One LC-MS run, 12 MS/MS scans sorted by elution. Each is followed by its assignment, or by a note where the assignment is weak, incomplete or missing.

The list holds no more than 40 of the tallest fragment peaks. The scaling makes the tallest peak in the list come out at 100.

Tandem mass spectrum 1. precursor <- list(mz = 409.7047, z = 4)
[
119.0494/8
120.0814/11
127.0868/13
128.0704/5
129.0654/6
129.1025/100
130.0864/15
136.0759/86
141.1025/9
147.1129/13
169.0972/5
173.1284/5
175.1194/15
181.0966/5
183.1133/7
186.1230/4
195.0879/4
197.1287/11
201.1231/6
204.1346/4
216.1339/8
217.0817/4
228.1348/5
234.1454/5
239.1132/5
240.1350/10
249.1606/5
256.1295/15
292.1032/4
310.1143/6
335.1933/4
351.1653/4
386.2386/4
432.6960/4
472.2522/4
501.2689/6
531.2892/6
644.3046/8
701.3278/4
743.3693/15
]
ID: [+57.0215]-SKLDSQIYGDHTSK (confidence 0.40); else SKLDSQIYGD[+57.0215]HTSK (confidence 0.15); else SK[+57.0215]LDSQIYGDHTSK (confidence 0.15)
Too few site-determining ions to place the modification firmly.
Fragment matches for the first candidate:
- 129.1025: y1-H2O
- 130.0864: y1-NH3
- 136.0759: imm(Y)
- 147.1129: y1
- 216.1339: y2-H2O
- 234.1454: y2
- 256.1295: b2-NH3
- 310.1143: int GDH
- 335.1933: y3
- 386.2386: b3
- 472.2522: y4
- 501.2689: b4
- 644.3046: y6

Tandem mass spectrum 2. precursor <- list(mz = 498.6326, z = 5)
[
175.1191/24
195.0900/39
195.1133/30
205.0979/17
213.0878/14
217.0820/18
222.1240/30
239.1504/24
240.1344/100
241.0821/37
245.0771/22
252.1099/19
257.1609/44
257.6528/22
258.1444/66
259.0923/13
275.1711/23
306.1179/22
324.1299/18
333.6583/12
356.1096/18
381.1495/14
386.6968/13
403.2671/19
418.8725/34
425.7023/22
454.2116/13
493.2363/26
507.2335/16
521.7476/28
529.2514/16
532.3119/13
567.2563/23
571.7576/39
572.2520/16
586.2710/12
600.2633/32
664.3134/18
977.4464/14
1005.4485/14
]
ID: HGEWRPSYEK[+57.0215]QEDEEEKQK (confidence 0.55); else HGEWRPSYE[+57.0215]KQEDEEEKQK (confidence 0.05)
Too few site-determining ions to place the modification firmly.
Fragment matches for the first candidate:
- 195.0900: b2
- 257.1609: y2-H2O
- 257.6528: y4-H2O++
- 258.1444: y2-NH3
- 275.1711: y2
- 306.1179: b3-H2O
- 324.1299: b3
- 333.6583: b5++
- 386.6968: y6-H2O++
- 403.2671: y3
- 425.7023: b7++
- 507.2335: b8++
- 529.2514: int GEWR
- 532.3119: y4
- 567.2563: b13+++
- 571.7576: b9++
- 664.3134: b10++

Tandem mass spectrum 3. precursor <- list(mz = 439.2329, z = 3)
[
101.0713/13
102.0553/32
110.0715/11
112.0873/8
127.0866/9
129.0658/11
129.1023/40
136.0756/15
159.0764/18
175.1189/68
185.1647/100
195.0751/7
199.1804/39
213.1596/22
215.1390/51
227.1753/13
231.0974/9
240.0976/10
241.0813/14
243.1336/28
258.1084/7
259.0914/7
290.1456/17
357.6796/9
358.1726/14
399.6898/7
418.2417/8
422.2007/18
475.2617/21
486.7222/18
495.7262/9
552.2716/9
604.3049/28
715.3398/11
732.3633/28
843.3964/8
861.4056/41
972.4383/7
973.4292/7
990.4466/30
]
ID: VLLEEQEK[+57.0215]DR (confidence 0.65); else VLLEEQE[+57.0215]KDR (confidence 0.10)
Too few site-determining ions to place the modification firmly.
Fragment matches for the first candidate:
- 101.0713: imm(Q)
- 102.0553: imm(E)
- 112.0873: imm(R-NH3)
- 175.1189: y1
- 185.1647: a2
- 199.1804: int LL-CO
- 213.1596: b2
- 215.1390: int LE-CO
- 227.1753: int LL
- 231.0974: int EE-CO
- 240.0976: int EQ-H2O
- 241.0813: int EE-H2O
- 243.1336: int LE
- 258.1084: int EQ
- 259.0914: int EE
- 290.1456: y2
- 357.6796: y5-H2O++
- 358.1726: y5-NH3++
- 422.2007: y6-H2O++
- 475.2617: y3
- 486.7222: y7-H2O++
- 495.7262: y7++
- 552.2716: y8++
- 604.3049: y4
- 715.3398: y5-NH3
- 732.3633: y5
- 843.3964: y6-H2O
- 861.4056: y6
- 972.4383: y7-H2O
- 973.4292: y7-NH3
- 990.4466: y7

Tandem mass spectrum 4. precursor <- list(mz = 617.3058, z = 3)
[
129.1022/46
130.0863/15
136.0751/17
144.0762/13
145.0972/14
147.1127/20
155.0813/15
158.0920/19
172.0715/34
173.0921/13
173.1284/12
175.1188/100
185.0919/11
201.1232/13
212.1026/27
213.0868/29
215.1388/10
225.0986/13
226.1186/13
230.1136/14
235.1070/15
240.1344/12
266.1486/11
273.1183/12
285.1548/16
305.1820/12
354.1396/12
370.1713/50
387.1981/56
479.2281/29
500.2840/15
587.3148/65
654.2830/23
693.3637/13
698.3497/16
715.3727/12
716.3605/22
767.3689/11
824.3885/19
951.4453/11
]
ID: ATQSHELGPN[+0.9840]VQSLPDR (confidence 0.75); else ATQSHELGPNVQ[+0.9840]SLPDR (confidence 0.20)
Too few site-determining ions to place the modification firmly.
Fragment matches for the first candidate:
- 145.0972: a2
- 155.0813: b2-H2O
- 158.0920: y1-NH3
- 173.0921: b2
- 173.1284: int SL-CO
- 175.1188: y1
- 185.0919: int PN[+0.9840]-CO
- 201.1232: int SL
- 212.1026: int TQ-H2O
- 213.0868: int PN[+0.9840]
- 225.0986: int SH
- 230.1136: int TQ
- 273.1183: y2-NH3
- 285.1548: y5-H2O++
- 354.1396: int SHE
- 370.1713: b4-H2O
- 387.1981: y3
- 500.2840: y4
- 587.3148: y5
- 654.2830: b6
- 698.3497: y6-NH3
- 715.3727: y6
- 767.3689: b7
- 824.3885: b8

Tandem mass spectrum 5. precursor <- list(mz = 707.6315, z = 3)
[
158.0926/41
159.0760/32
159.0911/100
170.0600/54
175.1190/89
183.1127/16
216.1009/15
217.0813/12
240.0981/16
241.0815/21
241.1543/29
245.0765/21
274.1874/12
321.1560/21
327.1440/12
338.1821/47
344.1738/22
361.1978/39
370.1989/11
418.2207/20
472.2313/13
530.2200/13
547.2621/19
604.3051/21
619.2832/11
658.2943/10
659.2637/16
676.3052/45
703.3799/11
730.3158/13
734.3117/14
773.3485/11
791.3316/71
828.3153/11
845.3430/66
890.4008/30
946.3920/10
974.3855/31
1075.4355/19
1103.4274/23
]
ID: WEREEDEEQVDEE[+57.0215]WR (confidence 0.70)
Fragment matches:
- 158.0926: y1-NH3
- 159.0911: imm(W)
- 175.1190: y1
- 217.0813: int ED-CO
- 245.0765: int ED
- 344.1738: y2-NH3
- 361.1978: y2
- 472.2313: b3
- 530.2200: int REED
- 547.2621: y3
- 658.2943: y4-H2O
- 676.3052: y4
- 730.3158: b5
- 791.3316: y5
- 828.3153: b6-NH3
- 845.3430: b6
- 890.4008: y6
- 946.3920: a7
- 974.3855: b7
- 1075.4355: a8
- 1103.4274: b8

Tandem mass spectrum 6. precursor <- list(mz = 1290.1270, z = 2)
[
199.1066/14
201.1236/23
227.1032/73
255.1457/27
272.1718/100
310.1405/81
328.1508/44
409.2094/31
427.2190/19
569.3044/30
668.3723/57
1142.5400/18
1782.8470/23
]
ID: AAPETVVEPEVTVDSTNGDVPAEPR (confidence 0.60)
Fragment matches:
- 199.1066: int PE-CO
- 201.1236: int TV
- 227.1032: int PE
- 255.1457: y2-NH3
- 272.1718: y2
- 310.1405: int PET-H2O
- 328.1508: int PET
- 427.2190: int PETV
- 569.3044: y5
- 1142.5400: y11
- 1782.8470: y17

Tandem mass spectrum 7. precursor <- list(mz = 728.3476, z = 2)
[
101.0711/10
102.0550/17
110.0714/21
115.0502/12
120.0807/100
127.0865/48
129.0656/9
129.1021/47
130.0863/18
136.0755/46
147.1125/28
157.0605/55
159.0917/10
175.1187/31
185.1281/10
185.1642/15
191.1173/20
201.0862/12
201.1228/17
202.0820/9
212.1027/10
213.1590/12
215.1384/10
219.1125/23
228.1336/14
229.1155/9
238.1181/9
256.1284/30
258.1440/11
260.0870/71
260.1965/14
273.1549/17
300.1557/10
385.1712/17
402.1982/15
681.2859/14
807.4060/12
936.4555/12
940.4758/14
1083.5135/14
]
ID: SD[+57.0215]LFENLQNYR (confidence 0.50); else [+57.0215]-SDLFENLQNYR (confidence 0.20)
Too few site-determining ions to place the modification firmly.
Fragment matches for the first candidate:
- 101.0711: imm(Q)
- 102.0550: imm(E)
- 120.0807: imm(F)
- 136.0755: imm(Y)
- 175.1187: y1
- 260.0870: b2
- 807.4060: y6
- 936.4555: y7
- 1083.5135: y8

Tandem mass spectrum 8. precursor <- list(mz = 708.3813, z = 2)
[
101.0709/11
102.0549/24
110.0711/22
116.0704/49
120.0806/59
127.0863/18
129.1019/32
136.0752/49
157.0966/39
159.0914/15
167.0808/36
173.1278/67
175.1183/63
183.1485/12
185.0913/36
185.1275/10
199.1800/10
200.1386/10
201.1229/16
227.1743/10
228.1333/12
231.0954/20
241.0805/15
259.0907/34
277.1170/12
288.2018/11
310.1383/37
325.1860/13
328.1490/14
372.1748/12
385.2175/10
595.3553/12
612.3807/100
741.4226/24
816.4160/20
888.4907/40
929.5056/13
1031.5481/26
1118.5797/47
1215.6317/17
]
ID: SLPSE[+14.0157]FEPINLR (confidence 0.90)
Fragment matches:
- 102.0549: imm(E)
- 120.0806: imm(F)
- 157.0966: int PS-CO
- 167.0808: int PS-H2O
- 173.1278: a2
- 175.1183: y1
- 185.0913: int PS
- 200.1386: int IN-CO
- 201.1229: b2
- 228.1333: int IN
- 231.0954: int SE[+14.0157]
- 277.1170: int FE
- 288.2018: y2
- 310.1383: int PSE[+14.0157]-H2O
- 325.1860: int PIN
- 328.1490: int PSE[+14.0157]
- 385.2175: y3-NH3
- 595.3553: y5-NH3
- 612.3807: y5
- 741.4226: y6
- 888.4907: y7
- 1031.5481: y8
- 1118.5797: y9
- 1215.6317: y10

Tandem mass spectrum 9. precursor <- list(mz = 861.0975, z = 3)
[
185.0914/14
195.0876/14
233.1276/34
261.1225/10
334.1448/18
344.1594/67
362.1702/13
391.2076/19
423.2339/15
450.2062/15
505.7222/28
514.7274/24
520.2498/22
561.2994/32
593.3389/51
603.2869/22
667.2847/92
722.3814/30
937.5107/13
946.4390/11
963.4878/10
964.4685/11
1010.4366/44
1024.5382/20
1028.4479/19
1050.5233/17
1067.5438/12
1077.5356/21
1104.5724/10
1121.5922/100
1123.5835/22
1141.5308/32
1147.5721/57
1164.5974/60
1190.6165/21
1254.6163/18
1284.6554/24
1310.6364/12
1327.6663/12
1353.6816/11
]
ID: no confident match

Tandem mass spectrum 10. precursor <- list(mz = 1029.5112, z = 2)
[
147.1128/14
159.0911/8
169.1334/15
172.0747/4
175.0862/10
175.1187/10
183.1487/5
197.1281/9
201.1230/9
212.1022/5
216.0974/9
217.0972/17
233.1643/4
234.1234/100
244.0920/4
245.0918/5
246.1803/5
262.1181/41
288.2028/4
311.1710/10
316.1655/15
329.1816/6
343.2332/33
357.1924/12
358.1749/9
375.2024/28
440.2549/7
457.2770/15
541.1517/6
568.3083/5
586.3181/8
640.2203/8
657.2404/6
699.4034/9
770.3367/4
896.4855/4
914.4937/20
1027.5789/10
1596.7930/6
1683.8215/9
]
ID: unassigned

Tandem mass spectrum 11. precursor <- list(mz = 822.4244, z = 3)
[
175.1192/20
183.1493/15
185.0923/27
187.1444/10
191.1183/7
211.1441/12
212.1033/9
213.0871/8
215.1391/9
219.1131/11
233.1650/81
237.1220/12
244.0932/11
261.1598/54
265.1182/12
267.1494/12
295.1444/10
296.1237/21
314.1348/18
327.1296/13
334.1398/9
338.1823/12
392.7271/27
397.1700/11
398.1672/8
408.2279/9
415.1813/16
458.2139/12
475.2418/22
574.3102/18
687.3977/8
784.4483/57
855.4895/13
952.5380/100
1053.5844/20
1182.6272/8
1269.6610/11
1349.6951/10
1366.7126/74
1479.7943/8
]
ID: IFFAN[+0.9840]QTYLPSETPAPLVHYR (confidence 0.40); else IFFANQTYLPSETPAPLVHYR selected as M+1 (confidence 0.30); else IFFANQ[+0.9840]TYLPSETPAPLVHYR (confidence 0.20)
Fragment matches for the first candidate:
- 175.1192: y1
- 183.1493: int LP-CO
- 185.0923: int PS
- 191.1183: int FA-CO
- 211.1441: int LP
- 219.1131: int FA
- 233.1650: a2
- 237.1220: int TY-CO
- 244.0932: int N[+0.9840]Q
- 261.1598: b2
- 265.1182: int TY
- 267.1494: int FF-CO
- 295.1444: int FF
- 296.1237: int PSE-H2O
- 314.1348: int PSE
- 334.1398: int FAN[+0.9840]
- 338.1823: y2
- 392.7271: y6++
- 408.2279: b3
- 415.1813: int PSET
- 458.2139: y3-NH3
- 475.2418: y3
- 574.3102: y4
- 687.3977: y5
- 784.4483: y6
- 855.4895: y7
- 952.5380: y8
- 1053.5844: y9
- 1182.6272: y10
- 1269.6610: y11
- 1349.6951: y12-NH3
- 1366.7126: y12
- 1479.7943: y13

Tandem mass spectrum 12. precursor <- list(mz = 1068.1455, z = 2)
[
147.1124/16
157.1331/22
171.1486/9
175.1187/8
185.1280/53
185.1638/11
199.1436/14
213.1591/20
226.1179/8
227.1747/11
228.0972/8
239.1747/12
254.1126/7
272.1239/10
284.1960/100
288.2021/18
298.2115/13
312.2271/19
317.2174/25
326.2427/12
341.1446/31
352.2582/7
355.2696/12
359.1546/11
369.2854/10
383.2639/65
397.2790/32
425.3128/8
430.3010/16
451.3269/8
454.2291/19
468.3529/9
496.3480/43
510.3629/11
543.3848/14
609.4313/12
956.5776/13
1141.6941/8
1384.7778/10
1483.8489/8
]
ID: unassigned

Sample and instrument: Proteolysis was carried out with trypsin. The method of fragmentation was HCD.